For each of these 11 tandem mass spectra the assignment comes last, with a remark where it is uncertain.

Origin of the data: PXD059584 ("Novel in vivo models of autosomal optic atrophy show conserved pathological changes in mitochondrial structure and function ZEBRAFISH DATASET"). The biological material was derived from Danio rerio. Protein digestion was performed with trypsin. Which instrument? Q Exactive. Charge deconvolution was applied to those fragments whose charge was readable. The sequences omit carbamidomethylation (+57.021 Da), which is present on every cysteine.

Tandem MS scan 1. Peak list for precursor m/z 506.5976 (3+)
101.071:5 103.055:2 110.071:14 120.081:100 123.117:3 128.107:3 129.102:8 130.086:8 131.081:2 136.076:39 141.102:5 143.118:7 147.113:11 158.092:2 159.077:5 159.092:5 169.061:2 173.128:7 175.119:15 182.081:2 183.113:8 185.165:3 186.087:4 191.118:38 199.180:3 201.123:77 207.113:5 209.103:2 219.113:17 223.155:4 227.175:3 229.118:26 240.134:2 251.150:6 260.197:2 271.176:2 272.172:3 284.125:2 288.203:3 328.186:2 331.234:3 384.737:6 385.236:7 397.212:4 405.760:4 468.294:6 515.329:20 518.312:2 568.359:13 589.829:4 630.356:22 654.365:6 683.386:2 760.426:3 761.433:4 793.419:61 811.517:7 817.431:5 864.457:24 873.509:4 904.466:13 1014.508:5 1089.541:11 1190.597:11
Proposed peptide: DLVTGQSYWHAIK [very high]
Molecular formula: C70H104N18O20
Observed mass: 1516.771 Da
Peaks accounted for:
mz,ion
201.123,a2
136.076,Y immonium
229.118,b2
110.071,H immonium
904.466,y7
147.113,y1
1089.541,y9
1190.597,y10
129.102,y1-H2O
130.086,y1-NH3
654.365,y5
468.294,y4
101.071,Q immonium
1014.508,y8-H2O
817.431,y6
159.092,W immonium
331.234,y3
260.197,y2
328.186,b3

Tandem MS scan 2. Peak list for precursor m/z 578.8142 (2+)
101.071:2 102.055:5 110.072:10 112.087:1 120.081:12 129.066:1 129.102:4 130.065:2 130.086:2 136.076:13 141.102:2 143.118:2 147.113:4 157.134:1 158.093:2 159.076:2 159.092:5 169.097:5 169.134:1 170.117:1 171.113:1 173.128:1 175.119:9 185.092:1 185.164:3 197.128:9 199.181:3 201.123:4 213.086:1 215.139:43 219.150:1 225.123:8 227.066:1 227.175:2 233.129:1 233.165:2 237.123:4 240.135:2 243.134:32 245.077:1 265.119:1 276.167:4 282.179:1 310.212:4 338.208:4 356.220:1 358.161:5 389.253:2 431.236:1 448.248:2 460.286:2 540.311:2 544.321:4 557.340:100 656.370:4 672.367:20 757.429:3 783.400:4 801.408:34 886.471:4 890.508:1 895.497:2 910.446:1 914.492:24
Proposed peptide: ELIEDPALTR [very high]
Molecular formula: C50H85N13O18
Observed mass: 1155.614 Da
Peaks accounted for:
mz,ion
557.340,y5
215.139,a2
801.408,y7
243.134,b2
914.492,y8
672.367,y6
175.119,y1
225.123,b2-H2O
169.097,internal-PA
358.161,internal-IED
102.055,a1
783.400,y7-H2O
338.208,b3-H2O
276.167,y2
199.181,internal-LI-CO
389.253,y3
540.311,y5-NH3
141.102,internal-PA-CO
460.286,y4
158.093,y1-NH3
227.175,internal-LI
112.087,R-NH3 immonium
356.220,b3
185.092,internal-DP-CO
282.179,internal-PAL
213.086,internal-DP
245.077,internal-ED
227.066,internal-ED-H2O

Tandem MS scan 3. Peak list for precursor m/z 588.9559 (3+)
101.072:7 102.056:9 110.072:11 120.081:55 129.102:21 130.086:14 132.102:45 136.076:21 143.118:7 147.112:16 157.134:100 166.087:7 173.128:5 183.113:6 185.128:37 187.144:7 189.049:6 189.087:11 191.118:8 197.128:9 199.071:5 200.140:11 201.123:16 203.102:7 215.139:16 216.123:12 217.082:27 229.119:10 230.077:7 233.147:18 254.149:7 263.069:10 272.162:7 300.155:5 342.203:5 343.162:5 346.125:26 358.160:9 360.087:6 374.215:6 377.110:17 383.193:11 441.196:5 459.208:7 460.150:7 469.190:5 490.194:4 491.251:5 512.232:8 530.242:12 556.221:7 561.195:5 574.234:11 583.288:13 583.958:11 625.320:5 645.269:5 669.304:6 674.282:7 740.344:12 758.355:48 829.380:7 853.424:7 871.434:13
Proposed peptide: ALSEELDLALNDM(ox)TTL [high]
Molecular formula: C74H125N17O30S
Observed mass: 1763.846 Da
Peaks accounted for:
mz,ion
157.134,a2
758.355,b7
132.102,y1
185.128,b2
217.082,internal-SE
346.125,internal-SEE
233.147,y2
377.110,internal-NDM(ox)
215.139,y2-H2O
201.123,internal-LS
583.288,precursor-NH3 3+
871.434,b8
530.242,b5
740.344,b7-H2O
189.087,internal-SE-CO
383.193,b4-H2O
263.069,internal-DM(ox)
229.119,internal-LD
358.160,internal-ELD
102.056,E immonium
512.232,b5-H2O
254.149,b3-H2O
272.162,b3
459.208,internal-LSEE
203.102,internal-TT
230.077,internal-ND
853.424,b8-H2O
183.113,internal-LS-H2O
300.155,internal-DLA
343.162,internal-LND
625.320,b6-H2O
342.203,internal-LDL
173.128,internal-LS-CO
199.071,internal-SE-H2O
490.194,internal-LNDM(ox)

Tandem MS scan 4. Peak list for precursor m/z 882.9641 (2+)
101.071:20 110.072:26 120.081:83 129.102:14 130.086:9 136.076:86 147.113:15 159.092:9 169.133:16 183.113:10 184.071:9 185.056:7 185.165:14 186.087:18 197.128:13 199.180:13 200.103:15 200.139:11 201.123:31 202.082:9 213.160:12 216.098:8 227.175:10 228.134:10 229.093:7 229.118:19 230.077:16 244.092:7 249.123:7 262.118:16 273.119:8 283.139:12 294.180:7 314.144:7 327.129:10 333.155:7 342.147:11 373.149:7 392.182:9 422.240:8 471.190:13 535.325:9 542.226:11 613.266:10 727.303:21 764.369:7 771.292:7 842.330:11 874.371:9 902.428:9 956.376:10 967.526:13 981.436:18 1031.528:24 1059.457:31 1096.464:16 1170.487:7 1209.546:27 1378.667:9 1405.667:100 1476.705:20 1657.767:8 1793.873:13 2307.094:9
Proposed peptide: EFNEEGALQVLIQFK [low]; else EFNEEGALQVLLQFK [low]
These differ only by I and L, which have the same mass.
Observed mass: 1763.914 Da
Peaks accounted for (top candidate):
mz,ion
120.081,F immonium
101.071,Q immonium
147.113,y1
129.102,y1-H2O
130.086,y1-NH3
535.325,y4
422.240,y3
249.123,a2
294.180,y2
373.149,b3-H2O

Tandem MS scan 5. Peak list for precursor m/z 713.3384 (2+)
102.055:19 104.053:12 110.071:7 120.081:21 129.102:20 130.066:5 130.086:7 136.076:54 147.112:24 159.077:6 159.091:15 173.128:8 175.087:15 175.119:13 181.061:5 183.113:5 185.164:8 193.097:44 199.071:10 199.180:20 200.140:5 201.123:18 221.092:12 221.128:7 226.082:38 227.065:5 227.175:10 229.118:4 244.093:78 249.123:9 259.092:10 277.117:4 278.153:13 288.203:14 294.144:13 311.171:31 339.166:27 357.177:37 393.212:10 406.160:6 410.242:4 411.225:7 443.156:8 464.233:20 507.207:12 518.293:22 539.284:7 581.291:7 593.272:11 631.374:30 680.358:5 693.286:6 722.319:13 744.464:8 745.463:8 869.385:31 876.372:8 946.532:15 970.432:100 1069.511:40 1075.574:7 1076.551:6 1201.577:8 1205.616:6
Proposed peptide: ENLVTFEEWMK [very high]
Molecular formula: C65H96N14O20S
Observed mass: 1424.662 Da
Peaks accounted for:
mz,ion
970.432,y7
244.093,b2
1069.511,y8
226.082,b2-H2O
357.177,b3
869.385,y6
339.166,b3-H2O
147.112,y1
120.081,F immonium
464.233,y3
129.102,y1-H2O
102.055,a1
201.123,internal-VT
159.091,W immonium
278.153,y2
722.319,y5
507.207,internal-TFEE
104.053,M immonium
593.272,y4
259.092,internal-EE
249.123,internal-TF
173.128,internal-VT-CO
221.128,internal-TF-CO
539.284,b5-H2O
130.086,y1-NH3
406.160,internal-FEE
227.065,b2-NH3
183.113,internal-VT-H2O
277.117,internal-FE

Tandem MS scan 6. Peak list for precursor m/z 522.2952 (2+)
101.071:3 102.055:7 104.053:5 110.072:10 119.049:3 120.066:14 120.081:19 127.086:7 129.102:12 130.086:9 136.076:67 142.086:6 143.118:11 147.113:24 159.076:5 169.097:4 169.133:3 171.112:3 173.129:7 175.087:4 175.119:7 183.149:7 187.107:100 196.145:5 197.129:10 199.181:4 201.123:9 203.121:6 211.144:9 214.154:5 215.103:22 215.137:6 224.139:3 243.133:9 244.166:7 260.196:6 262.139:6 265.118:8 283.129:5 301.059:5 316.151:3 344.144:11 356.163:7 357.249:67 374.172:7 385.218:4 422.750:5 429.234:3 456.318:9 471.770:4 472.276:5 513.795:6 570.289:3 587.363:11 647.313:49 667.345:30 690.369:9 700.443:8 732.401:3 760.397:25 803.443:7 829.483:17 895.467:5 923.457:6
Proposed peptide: DVEIMVPLK [very high]
Molecular formula: C47H82N10O14S
Observed mass: 1042.576 Da
Peaks accounted for:
mz,ion
187.107,a2
357.249,y3
147.113,y1
215.103,b2
829.483,y7
129.102,y1-H2O
344.144,b3
587.363,y5
456.318,y4
130.086,y1-NH3
700.443,y6
102.055,E immonium
374.172,internal-EIM
356.163,internal-EIM-H2O
260.196,y2
104.053,M immonium
316.151,a3

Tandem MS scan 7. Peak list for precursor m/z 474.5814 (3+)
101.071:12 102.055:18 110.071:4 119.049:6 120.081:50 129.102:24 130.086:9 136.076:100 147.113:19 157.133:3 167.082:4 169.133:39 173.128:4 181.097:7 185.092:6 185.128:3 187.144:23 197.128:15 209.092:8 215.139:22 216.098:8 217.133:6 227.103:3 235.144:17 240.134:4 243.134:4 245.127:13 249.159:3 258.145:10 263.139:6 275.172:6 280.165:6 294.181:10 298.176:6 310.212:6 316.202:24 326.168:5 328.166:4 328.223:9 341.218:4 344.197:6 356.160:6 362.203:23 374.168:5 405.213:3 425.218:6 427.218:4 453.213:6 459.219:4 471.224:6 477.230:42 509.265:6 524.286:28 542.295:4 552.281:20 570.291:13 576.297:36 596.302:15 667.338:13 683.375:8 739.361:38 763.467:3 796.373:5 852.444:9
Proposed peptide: EPFPVIYVDSQK [very high]
Molecular formula: C67H100N14O20
Observed mass: 1420.722 Da
Peaks accounted for:
mz,ion
136.076,Y immonium
120.081,F immonium
477.230,y4
169.133,internal-PV-CO
739.361,y6
576.297,y5
129.102,y1-H2O
362.203,y3
552.281,b5-H2O
147.113,y1
102.055,a1
235.144,internal-YV-CO
197.128,internal-PV
245.127,internal-PF
570.291,b5
101.071,Q immonium
258.145,y2-NH3
130.086,y1-NH3
852.444,y7
216.098,internal-SQ
683.375,b6
209.092,b2-H2O
453.213,b4-H2O
471.224,b4
310.212,internal-PVI
275.172,y2
344.197,internal-FPV
263.139,internal-YV
356.160,b3-H2O
217.133,internal-PF-CO
374.168,b3
459.219,y4-H2O
542.295,a5
227.103,b2

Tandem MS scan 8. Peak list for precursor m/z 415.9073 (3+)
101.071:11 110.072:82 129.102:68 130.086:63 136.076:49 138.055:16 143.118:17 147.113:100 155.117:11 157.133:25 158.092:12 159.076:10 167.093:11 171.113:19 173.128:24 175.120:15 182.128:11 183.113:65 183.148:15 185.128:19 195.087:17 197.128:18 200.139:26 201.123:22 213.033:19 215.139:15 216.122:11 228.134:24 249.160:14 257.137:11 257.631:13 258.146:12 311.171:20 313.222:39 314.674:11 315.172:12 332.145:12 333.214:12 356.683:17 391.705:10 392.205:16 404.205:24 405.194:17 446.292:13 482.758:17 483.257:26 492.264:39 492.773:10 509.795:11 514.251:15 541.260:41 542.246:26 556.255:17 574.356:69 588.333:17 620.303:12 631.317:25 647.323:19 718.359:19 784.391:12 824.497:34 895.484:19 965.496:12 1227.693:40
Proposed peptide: QVGHHIGALSVK [very high]
Molecular formula: C55H92N18O15
Observed mass: 1244.700 Da
Peaks accounted for:
mz,ion
147.113,y1
110.072,H immonium
574.356,y6
129.102,y1-H2O
183.113,internal-LS-H2O
130.086,y1-NH3
541.260,b5-H2O
824.497,y8
542.246,b5-NH3
200.139,a2
157.133,internal-AL-CO
228.134,b2
173.128,internal-LS-CO
404.205,b4-H2O
201.123,internal-LS
185.128,internal-AL
171.113,internal-IG
895.484,b9-H2O
143.118,internal-IG-CO
356.683,b7-NH3 2+
195.087,internal-GH
215.139,y4-NH3 2+
446.292,y4
333.214,y3
332.145,internal-GHH
101.071,a1
167.093,internal-GH-CO
509.795,y10 2+
391.705,b8-H2O 2+

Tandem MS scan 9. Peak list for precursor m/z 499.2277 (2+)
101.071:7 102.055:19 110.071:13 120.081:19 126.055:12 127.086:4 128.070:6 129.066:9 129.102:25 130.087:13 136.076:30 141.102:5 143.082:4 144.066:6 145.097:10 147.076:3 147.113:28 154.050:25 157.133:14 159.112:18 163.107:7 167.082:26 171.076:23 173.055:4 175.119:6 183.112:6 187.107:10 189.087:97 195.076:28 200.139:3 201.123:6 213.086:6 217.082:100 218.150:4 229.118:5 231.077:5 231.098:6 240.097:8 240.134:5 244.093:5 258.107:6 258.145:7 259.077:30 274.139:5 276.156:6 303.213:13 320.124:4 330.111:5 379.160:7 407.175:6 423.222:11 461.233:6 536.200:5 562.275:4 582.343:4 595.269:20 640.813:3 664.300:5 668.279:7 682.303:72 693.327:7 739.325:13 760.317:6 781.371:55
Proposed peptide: SEVSGDFEK [very high]
Molecular formula: C42H64N10O18
Observed mass: 996.441 Da
Peaks accounted for:
mz,ion
217.082,b2
189.087,a2
682.303,y6
781.371,y7
147.113,y1
129.102,y1-H2O
595.269,y5
102.055,E immonium
120.081,F immonium
159.112,internal-VS-CO
130.087,y1-NH3
423.222,y3
187.107,internal-VS
258.145,y2-H2O
276.156,y2
201.123,internal-EV-CO
229.118,internal-EV
173.055,internal-GD
320.124,internal-GDF

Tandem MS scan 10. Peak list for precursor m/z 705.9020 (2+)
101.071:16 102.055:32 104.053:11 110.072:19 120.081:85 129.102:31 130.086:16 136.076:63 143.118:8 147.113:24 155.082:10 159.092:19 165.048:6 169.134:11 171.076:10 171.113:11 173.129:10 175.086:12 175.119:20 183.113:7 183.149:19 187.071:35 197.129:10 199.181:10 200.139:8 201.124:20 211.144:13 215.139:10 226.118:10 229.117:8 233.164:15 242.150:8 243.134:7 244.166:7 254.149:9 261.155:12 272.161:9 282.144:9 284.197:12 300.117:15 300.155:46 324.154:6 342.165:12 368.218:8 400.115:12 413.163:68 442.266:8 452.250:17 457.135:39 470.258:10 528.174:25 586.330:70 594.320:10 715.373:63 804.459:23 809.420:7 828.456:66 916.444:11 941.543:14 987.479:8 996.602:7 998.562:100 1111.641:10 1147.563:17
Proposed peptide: EGLLGLIEPINSR [very high]
Molecular formula: C62H107N17O20
Observed mass: 1409.789 Da
Peaks accounted for:
mz,ion
998.562,y9
586.330,y5
828.456,y7
715.373,y6
300.155,b3
187.071,b2
102.055,a1
175.119,y1
452.250,b5-H2O
941.543,y8
284.197,internal-GLL
1111.641,y10
470.258,b5
282.144,b3-H2O
272.161,a3
442.266,a5

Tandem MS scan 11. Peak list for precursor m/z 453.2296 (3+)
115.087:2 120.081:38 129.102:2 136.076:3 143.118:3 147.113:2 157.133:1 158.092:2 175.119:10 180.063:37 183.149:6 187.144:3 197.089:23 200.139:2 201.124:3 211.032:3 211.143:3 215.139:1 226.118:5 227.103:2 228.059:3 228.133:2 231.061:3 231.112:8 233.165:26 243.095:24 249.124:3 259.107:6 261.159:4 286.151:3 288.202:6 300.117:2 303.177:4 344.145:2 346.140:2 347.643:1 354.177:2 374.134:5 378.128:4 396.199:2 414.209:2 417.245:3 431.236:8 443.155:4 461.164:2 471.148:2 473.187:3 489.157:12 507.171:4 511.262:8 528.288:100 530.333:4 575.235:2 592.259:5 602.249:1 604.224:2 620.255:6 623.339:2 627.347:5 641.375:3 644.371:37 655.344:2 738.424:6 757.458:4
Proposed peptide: EFDDLPLPQQR [very high]
Molecular formula: C60H92N16O20
Observed mass: 1356.667 Da
Peaks accounted for:
mz,ion
528.288,y4
120.081,F immonium
489.157,b4-H2O
175.119,y1
511.262,y4-NH3
431.236,y3
738.424,y6
183.149,internal-LP-CO
620.255,b5
259.107,b2-H2O
226.118,internal-PQ
374.134,b3-H2O
592.259,a5
507.171,b4
303.177,y2
378.128,internal-FDD
286.151,y2-NH3
641.375,y5
249.124,a2
211.143,internal-LP
231.061,internal-DD
414.209,y3-NH3
158.092,y1-NH3
354.177,internal-PQQ
344.145,internal-DDL
602.249,b5-H2O